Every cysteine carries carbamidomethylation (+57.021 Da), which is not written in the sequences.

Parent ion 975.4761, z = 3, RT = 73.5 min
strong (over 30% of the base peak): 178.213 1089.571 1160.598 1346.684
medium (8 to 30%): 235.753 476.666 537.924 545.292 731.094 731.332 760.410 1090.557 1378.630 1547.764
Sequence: LFTAHNNMTNYATVWASK[GG]TNLEQR
Certainty: 0.60
Next best: other (confidence 0.40)
Observed mass: 2923.406 Da
Peak assignments: 1160.598 -> y9; 1089.571 -> y8; 1346.684 -> y10; 731.332 -> b13-H2O 2+; 760.410 -> y6; 1378.630 -> b12; 545.292 -> y8 2+

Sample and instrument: Species: Homo sapiens. Conditions of this sample: strain: HEK293T; material: cells; genotype: mysterin RING finger and ATPase mutant (H4014N/K2426A/K2775A) overexpression; extract: K-ε-GG ubiquitin remnant peptide enrichment. The proteins had been digested by trypsin. The measurements used Orbitrap Fusion Lumos as the mass spectrometer and HCD for fragmentation.